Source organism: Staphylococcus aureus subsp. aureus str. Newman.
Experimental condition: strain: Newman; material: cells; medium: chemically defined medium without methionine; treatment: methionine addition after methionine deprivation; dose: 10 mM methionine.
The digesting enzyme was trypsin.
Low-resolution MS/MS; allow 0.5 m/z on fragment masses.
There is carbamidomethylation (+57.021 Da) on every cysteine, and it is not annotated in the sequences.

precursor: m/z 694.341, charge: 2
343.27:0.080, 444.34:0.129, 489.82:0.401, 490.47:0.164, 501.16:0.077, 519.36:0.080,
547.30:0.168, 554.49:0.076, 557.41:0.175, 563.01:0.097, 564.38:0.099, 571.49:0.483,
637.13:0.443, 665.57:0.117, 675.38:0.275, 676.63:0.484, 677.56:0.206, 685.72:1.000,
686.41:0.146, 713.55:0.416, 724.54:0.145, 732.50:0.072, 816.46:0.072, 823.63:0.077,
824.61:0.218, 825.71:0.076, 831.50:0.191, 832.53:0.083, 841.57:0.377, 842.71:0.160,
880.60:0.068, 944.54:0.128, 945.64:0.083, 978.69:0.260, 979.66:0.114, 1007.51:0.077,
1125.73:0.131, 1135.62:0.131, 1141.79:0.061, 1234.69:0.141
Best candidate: DMYHQGVLTTSK[Label:13C(6)15N(2)]
Confidence: 99%
Modifications: a heavy SILAC label on K12
Formula: C53[13C]6H94N14[15N]2O20S
Calculated mass: 1386.6693 Da
Matched intensity: 71%
Backbone bonds with an ion: 9 of 11
Protein: S1 RNA binding domain protein (NWMN_1969, A0A0H3KHW5)
Taxon: Staphylococcus aureus
Precursor neutral mass: 1386.667 Da
Residues the ladder does not order: T10-K12
Matched peaks: 343.27 (y3 +TSK[Label:13C(6)15N(2)]), 444.34 (y4 +T), 557.41 (y5 +L), 713.55 (y7 +GV), 841.57 (y8 +Q), 978.69 (y9 +H), 489.82 (y9^2), 1141.79 (y10 +Y), 571.49 (y10^2), 637.13 (y11^2 +M), 547.30 (b4), 675.38 (b5 +Q), 732.50 (b6 +G), 831.50 (b7 +V), 944.54 (b8 +L), 823.63 (y8-H2O), 824.61 (y8-NH3), 519.36 (a4), 685.72 (precursor-H2O^2), 825.71 (y8-NH3 isotope), 832.53 (b7 isotope), 842.71 (y8 isotope), 945.64 (b8 isotope), 979.66 (y9 isotope)